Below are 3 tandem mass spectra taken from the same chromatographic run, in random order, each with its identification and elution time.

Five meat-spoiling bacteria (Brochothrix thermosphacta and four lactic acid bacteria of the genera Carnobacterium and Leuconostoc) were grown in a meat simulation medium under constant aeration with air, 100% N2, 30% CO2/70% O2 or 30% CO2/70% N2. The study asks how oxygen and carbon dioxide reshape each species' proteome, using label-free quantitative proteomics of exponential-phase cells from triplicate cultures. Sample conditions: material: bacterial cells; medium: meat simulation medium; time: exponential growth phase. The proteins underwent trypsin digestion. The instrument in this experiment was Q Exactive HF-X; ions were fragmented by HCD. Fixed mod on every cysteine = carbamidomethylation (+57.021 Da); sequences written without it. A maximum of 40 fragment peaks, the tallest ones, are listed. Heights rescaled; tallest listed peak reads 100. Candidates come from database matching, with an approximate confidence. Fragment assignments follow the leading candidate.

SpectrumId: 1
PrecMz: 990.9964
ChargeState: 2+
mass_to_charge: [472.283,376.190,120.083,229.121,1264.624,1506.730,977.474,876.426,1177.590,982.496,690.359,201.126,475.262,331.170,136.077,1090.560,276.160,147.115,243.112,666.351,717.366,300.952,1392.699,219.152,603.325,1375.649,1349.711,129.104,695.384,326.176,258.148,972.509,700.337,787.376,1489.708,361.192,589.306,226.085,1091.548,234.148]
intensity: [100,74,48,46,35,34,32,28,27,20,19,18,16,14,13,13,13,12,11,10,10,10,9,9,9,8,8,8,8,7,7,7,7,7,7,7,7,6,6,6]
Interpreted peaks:
147.115  y1
276.160  y2
472.283  y4
603.325  y5
690.359  y6
876.426  y8
977.474  y9
1090.560  y10
1177.590  y11
1264.624  y12
1506.730  y14
229.121  b2
376.190  b3
475.262  b4
589.306  b5
717.366  b6
129.104  y1-H2O
258.148  y2-H2O
1375.649  y13-NH3
1489.708  y14-NH3
700.337  b6-NH3
787.376  b7-NH3
201.126  a2
243.112  NQ internal
326.176  PVE internal
361.192  FVN internal
120.083  imm. F
Suggested sequence: DLFVNQSSLTGESMPVEK
Conf.: 99%
RT: 52.8 min

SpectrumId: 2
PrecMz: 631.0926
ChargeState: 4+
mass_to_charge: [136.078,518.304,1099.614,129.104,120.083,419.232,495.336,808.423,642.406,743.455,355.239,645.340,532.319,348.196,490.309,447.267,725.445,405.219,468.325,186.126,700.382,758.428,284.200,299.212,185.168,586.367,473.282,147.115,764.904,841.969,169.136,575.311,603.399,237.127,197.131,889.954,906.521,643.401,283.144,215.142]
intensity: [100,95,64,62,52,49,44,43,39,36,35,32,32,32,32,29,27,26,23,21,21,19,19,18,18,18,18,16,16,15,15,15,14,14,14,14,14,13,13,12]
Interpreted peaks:
147.115  y1
575.311  y5
1099.614  y10
700.382  y13^2
764.904  y14^2
808.423  y15^2
889.954  y16^2
186.126  b2
299.212  b3
495.336  b5
642.406  b6
743.455  b7
906.521  b8
129.104  y1-H2O
725.445  b7-H2O
169.136  PV-CO internal
197.131  PV internal
348.196  VFT internal
120.083  imm. F
136.078  imm. Y
Suggested sequence: KGIPVFTYSEDGKPVTNLEEAVK
Conf.: 99%
RT: 49.9 min

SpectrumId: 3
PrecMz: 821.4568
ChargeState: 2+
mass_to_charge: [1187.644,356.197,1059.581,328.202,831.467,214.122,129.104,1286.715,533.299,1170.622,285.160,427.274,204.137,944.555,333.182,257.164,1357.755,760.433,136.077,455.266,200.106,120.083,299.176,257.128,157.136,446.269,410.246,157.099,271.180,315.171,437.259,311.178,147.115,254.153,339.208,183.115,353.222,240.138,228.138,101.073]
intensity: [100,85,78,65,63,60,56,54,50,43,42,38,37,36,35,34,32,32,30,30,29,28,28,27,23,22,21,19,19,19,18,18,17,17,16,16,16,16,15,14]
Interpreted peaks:
147.115  y1
204.137  y2
333.182  y3
446.269  y4
533.299  y5
760.433  y7
831.467  y8
944.555  y9
1059.581  y10
1187.644  y11
1286.715  y12
1357.755  y13
157.099  b2
214.122  b3
285.160  b4
356.197  b5
455.266  b6
315.171  y3-H2O
1170.622  y11-NH3
437.259  b6-H2O
129.104  a2
257.164  a4
328.202  a5
427.274  a6
200.106  GAA internal
228.138  VQ internal
299.176  AVQ internal
101.073  imm. Q
Suggested sequence: GVGAAVQDIANLSIEGK
Conf.: 99%
RT: 55.3 min